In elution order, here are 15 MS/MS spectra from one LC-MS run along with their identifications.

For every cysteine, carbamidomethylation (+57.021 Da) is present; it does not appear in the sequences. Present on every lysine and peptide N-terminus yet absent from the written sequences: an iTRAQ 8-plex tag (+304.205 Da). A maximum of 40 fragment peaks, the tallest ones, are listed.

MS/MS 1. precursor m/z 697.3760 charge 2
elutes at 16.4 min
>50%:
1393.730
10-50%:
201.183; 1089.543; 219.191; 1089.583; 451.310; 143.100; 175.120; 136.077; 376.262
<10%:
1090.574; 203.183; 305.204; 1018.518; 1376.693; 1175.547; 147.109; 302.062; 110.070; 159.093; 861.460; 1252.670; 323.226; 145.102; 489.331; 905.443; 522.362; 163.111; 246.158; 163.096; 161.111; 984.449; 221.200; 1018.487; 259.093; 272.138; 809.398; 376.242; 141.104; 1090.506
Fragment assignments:
* 175.12 = y1
* 272.14 = y2-NH3
* 376.24 = b1
* 489.33 = b2
* 861.46 = b5
* 1018.49 = y8
* 1393.73 = p
Likeliest peptide: ALENEMLNR
Assignment confidence: 0.90
Theoretical neutral mass: 1392.7338 Da
Observed mass: 1392.737 Da

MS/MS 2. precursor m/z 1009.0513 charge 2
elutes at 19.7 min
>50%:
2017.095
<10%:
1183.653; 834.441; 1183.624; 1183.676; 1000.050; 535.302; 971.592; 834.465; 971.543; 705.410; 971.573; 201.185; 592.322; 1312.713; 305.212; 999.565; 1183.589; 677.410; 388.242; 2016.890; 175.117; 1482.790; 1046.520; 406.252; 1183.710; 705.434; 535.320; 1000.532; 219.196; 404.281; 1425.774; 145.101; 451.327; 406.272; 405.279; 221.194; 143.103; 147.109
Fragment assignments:
* 175.12 = y1
* 305.21 = intact tag
* 406.25 = b1
* 535.30 = b2
* 592.32 = b3
* 677.41 = a4
* 705.41 = b4
* 834.44 = b5
* 971.57 = y9
* 1000.05 = p-H2O++
* 1000.53 = p-NH3++
* 1046.52 = b7
* 1183.65 = y11
* 1425.77 = y13
* 1482.79 = y14
Likeliest peptide: TEGIEPDLQTQAALAR
Assignment confidence: 0.90
Theoretical neutral mass: 2016.0794 Da
Observed mass: 2016.088 Da

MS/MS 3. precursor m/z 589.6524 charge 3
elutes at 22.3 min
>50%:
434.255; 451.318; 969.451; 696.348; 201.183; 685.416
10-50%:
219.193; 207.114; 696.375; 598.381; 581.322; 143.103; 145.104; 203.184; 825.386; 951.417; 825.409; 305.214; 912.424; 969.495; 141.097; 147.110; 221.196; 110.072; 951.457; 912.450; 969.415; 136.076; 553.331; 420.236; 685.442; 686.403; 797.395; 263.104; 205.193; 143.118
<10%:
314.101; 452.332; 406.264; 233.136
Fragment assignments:
* 305.21 = intact tag
* 406.26 = a1
* 434.26 = b1
* 451.32 = y1
* 553.33 = a2
* 581.32 = b2
* 598.38 = y2
* 685.42 = y3
* 696.35 = b3
* 797.40 = a4
* 825.39 = b4
* 912.42 = b5
* 969.45 = b6
Likeliest peptide: EFDESGISFK
Assignment confidence: 0.99
Theoretical neutral mass: 1765.9348 Da
Observed mass: 1765.935 Da

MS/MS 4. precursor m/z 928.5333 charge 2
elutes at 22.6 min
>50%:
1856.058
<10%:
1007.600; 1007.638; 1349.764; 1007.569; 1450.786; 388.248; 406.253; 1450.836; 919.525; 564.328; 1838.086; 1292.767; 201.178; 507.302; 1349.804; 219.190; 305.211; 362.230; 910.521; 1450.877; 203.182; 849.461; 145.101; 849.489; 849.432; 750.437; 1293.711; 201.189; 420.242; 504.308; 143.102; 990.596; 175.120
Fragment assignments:
* 175.12 = y1
* 305.21 = intact tag
* 406.25 = b1
* 504.31 = y10++
* 507.30 = b2
* 564.33 = b3
* 849.46 = b6
* 919.53 = p-H2O++
* 1007.60 = y10
* 1349.76 = y14
* 1450.79 = y15
* 1856.06 = p
Likeliest peptide: TTGPSTPPQGLLGLGR
Assignment confidence: 0.90
Theoretical neutral mass: 1855.0470 Da
Observed mass: 1855.052 Da

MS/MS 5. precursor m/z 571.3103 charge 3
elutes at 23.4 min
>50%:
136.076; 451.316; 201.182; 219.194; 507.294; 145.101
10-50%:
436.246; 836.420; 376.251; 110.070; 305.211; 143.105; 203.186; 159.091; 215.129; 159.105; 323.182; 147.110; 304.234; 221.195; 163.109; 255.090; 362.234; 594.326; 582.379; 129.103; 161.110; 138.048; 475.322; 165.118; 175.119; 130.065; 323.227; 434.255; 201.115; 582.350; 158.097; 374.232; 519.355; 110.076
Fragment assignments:
* 305.21 = intact tag
* 436.25 = b1
* 451.32 = y1
* 507.29 = b2
* 582.35 = y2
* 594.33 = b3
* 836.42 = b5
Likeliest peptide: MASQNFFMK
Assignment confidence: 0.99
Theoretical neutral mass: 1710.9047 Da
Protein: Virilizer N-terminal domain-containing protein (Ahy_A02g005689, A0A445E7I5)
Species: Arachis hypogaea
Observed mass: 1710.909 Da

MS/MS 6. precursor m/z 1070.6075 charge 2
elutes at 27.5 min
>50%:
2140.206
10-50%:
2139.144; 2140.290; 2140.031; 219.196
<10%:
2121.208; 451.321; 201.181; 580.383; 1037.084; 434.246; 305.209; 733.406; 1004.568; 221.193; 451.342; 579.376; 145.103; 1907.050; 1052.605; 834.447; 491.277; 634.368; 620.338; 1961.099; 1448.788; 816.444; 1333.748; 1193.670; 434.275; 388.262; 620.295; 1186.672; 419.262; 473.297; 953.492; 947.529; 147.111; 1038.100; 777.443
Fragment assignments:
* 451.32 = y1
* 491.28 = b2
* 579.38 = y2
* 733.41 = b4
* 816.44 = b5-H2O
* 834.45 = b5
* 947.53 = b6
* 1004.57 = b7
* 1193.67 = y8
* 2140.21 = p
Likeliest peptide: EGELTIGTIDDIQK
Assignment confidence: 0.90
Theoretical neutral mass: 2139.1884 Da
Observed mass: 2139.200 Da

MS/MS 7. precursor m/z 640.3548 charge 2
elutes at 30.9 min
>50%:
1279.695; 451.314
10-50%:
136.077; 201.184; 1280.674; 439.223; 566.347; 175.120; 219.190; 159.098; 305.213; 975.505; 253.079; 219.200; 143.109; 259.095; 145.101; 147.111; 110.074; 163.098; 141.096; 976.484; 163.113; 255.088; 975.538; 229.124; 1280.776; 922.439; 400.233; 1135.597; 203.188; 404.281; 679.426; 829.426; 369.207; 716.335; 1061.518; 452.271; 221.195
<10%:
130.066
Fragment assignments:
* 136.08 = immonium Y
* 175.12 = y1
* 305.21 = intact tag
* 439.22 = y3
* 1279.70 = p
Likeliest peptide: FLFETYR
Assignment confidence: 0.85
Theoretical neutral mass: 1278.6915 Da
Observed mass: 1278.695 Da

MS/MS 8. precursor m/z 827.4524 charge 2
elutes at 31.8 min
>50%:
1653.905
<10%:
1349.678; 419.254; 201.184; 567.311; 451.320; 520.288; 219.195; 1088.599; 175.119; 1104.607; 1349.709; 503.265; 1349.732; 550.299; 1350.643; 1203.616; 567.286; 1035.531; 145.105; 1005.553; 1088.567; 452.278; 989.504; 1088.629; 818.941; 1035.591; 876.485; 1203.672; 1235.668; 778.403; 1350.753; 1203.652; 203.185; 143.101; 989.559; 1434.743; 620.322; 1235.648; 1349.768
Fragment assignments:
* 175.12 = y1
* 419.25 = b1
* 503.27 = y9++
* 520.29 = y4
* 550.30 = b2
* 778.40 = b4
* 818.94 = p-NH3++
* 876.49 = y8
* 1005.55 = y9
* 1035.53 = b7
* 1104.61 = y10
* 1235.65 = y11
* 1653.91 = p
Likeliest peptide: NMVESLGVPTFR
Assignment confidence: 0.99
Theoretical neutral mass: 1652.8863 Da
Observed mass: 1652.890 Da

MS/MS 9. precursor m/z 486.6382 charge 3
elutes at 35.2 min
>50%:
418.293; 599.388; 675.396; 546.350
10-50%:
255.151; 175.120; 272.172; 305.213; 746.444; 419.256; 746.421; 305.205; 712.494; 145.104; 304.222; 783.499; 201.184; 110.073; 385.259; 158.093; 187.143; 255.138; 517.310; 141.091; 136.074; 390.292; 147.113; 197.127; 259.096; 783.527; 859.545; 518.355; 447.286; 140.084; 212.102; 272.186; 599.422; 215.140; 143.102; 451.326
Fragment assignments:
* 158.09 = y1-NH3
* 175.12 = y1
* 187.14 = internal LT-CO
* 197.13 = internal LT-H2O
* 215.14 = internal LT
* 272.17 = y2
* 305.21 = intact tag
* 385.26 = y3
* 418.29 = b1
* 518.36 = a2
* 546.35 = b2
* 599.39 = y5
* 675.40 = b3
* 746.44 = b4
* 783.50 = y7
Likeliest peptide: LQEAILTIPR
Assignment confidence: 0.99
Theoretical neutral mass: 1456.8920 Da
Observed mass: 1456.893 Da

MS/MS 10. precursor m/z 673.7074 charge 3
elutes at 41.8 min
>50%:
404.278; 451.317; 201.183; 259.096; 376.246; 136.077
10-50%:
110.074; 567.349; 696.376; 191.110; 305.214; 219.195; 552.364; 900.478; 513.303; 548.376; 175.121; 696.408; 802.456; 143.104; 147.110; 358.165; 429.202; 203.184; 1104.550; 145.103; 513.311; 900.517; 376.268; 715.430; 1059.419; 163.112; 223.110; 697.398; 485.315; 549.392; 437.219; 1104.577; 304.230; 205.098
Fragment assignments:
* 136.08 = immonium Y
* 305.21 = intact tag
* 404.28 = b1
* 451.32 = y1
* 552.36 = y2
* 567.35 = b2
* 696.38 = b3
* 715.43 = y3
* 802.46 = y4
* 900.48 = b5
* 1104.58 = b7
Likeliest peptide: VYEFGFGLSYTK
Assignment confidence: 0.99
Theoretical neutral mass: 2018.0974 Da
Observed mass: 2018.100 Da

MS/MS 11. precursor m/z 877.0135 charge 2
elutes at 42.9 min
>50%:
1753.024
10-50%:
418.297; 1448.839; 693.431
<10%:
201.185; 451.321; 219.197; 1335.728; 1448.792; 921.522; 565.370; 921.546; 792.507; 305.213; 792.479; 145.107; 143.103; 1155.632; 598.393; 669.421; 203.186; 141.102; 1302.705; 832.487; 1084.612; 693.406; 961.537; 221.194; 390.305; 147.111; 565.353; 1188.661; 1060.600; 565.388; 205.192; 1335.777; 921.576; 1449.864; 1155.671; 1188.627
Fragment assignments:
* 305.21 = intact tag
* 390.31 = a1
* 418.30 = b1
* 451.32 = y1
* 565.37 = b2
* 598.39 = y2
* 669.42 = y3
* 693.43 = b3
* 792.48 = b4
* 832.49 = y4
* 921.55 = b5
* 961.54 = y5
* 1060.60 = y6
* 1084.61 = b6
* 1155.63 = b7
* 1188.66 = y7
* 1302.71 = b8
* 1335.73 = y8
* 1753.02 = p
Likeliest peptide: LFQVEYAFK
Assignment confidence: 0.99
Theoretical neutral mass: 1752.0072 Da
Protein: Proteasome subunit alpha type (Ahy_A01g004655, A0A445ANY1)
Species: Arachis hypogaea
Observed mass: 1752.012 Da

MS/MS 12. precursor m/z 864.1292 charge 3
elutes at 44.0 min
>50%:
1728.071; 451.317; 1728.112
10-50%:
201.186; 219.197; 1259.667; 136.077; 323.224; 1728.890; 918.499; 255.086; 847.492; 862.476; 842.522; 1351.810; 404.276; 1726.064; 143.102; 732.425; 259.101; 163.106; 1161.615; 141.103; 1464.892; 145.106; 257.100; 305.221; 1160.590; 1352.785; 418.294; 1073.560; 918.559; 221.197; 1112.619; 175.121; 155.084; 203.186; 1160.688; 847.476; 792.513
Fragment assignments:
* 175.12 = y1
* 842.52 = y8
* 847.48 = b5
* 918.50 = b6
* 1073.56 = y10
* 1160.59 = y11
* 1259.67 = y12
Likeliest peptide: TQLEAACPGVVSCADILALAAR
Assignment confidence: 0.90
Theoretical neutral mass: 2589.3561 Da
Observed mass: 2589.366 Da

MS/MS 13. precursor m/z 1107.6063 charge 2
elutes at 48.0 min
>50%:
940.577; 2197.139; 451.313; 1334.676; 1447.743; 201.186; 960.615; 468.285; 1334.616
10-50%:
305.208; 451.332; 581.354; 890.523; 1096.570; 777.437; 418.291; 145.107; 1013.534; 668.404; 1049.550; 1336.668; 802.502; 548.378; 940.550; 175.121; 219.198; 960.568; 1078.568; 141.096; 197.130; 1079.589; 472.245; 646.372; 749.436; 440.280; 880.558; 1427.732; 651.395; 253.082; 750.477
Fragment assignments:
* 175.12 = y1
* 440.28 = a1
* 468.29 = b1
* 581.35 = b2
* 668.40 = b3
* 749.44 = b4-H2O
* 880.56 = b5
* 1049.55 = y8
* 1334.68 = y11
* 1447.74 = y12
Likeliest peptide: YLSVLGVENNQLYELR
Assignment confidence: 0.90
Theoretical neutral mass: 2213.1999 Da
Observed mass: 2213.198 Da

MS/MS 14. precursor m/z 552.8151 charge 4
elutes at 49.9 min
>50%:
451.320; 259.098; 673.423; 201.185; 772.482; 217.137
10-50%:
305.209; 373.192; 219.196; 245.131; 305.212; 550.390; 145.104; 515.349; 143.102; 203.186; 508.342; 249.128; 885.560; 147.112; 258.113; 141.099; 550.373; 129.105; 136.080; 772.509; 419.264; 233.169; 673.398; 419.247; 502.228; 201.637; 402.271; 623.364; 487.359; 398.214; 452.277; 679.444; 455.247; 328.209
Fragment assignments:
* 305.21 = intact tag
* 451.32 = y1
* 452.28 = b1
* 508.34 = y2
* 623.36 = y3
Likeliest peptide: FLTGSVVFSTLEDGK
Assignment confidence: 0.90
Theoretical neutral mass: 2207.2299 Da
Observed mass: 2207.231 Da

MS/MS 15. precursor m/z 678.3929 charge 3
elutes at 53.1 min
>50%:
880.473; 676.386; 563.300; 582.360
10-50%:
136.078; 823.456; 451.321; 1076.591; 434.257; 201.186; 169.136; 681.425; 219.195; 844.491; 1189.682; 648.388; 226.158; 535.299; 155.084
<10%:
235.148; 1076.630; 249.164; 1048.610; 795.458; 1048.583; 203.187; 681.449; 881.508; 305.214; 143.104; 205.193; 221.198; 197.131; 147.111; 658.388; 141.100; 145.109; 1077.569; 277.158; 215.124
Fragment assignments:
* 136.08 = immonium Y
* 169.14 = internal PV-CO
* 197.13 = internal PV
* 277.16 = internal LY
* 305.21 = intact tag
* 434.26 = b1
* 451.32 = y1
* 535.30 = a2
* 563.30 = b2
* 582.36 = y2
* 648.39 = a3
* 676.39 = b3
* 681.43 = y3
* 795.46 = a4
* 823.46 = b4
* 844.49 = y4
* 880.47 = b5
* 1076.59 = b7
* 1189.68 = b8
Likeliest peptide: EELFGPVLYVMK
Assignment confidence: 0.99
Theoretical neutral mass: 2032.1528 Da
Observed mass: 2032.157 Da

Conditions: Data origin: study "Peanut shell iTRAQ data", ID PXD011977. Taxon: Arachis hypogaea. Sample conditions: run type: fraction series; material: shell; extract: high-pH reversed-phase peptide fraction; itraq channels: mixed treatment conditions. The protease used was trypsin. Instrument = TripleTOF 5600.